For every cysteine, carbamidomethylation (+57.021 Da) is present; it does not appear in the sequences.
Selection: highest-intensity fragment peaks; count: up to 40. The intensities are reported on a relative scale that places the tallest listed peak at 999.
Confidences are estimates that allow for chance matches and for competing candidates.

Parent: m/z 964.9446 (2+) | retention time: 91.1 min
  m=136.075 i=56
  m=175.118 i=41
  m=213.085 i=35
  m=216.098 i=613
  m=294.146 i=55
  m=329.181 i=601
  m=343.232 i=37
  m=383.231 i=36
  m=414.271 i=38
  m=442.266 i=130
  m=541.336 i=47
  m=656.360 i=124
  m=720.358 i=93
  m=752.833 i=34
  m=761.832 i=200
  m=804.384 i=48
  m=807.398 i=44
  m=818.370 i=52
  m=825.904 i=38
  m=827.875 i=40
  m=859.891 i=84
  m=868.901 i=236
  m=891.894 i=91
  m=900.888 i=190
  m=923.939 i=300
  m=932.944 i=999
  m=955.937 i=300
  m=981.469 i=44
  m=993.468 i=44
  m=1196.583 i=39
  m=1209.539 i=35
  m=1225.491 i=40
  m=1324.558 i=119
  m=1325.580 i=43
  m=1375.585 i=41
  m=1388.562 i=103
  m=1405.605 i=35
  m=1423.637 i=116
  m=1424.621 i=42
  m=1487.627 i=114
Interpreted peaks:
y2 +M(ox)K	294.146
y6	720.358
y12	1388.562
y13 +V	1487.627
b2 +SQ	216.098
b3 +L	329.181
b4 +I	442.266
b5 +V	541.336
b7 +VE(ca)	807.398
b9 +EG	993.468
b11 +SE	1209.539
y3-CH4SO	343.232
y6-CH4SO	656.360
y11-CH4SO	1225.491
y12-CH4SO	1324.558
y13-CH4SO	1423.637
b13-H2O	1375.585
a4	414.271
p-CH4SO 2+	932.944
p-H2O 2+	955.937
Rank 1: SQLIVVEEGSEPSELM(ox)K, carrying a calcium ion in place of two protons (+37.947 Da) at an undetermined site - very likely, 90%
Source protein: Scinderin (Scin, Q60604) | Organism: Mus musculus

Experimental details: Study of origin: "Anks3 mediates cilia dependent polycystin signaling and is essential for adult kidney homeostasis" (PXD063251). organism=Mus musculus. Sample details: strain: Pkd1 flox/flox; Pax8rtTA; TetOCre; material: primary kidney cell culture; extract: anti-Anks3 immunoprecipitate, 75 kDa gel band. Proteins were cut into peptides with trypsin. Data acquired on Q Exactive Plus.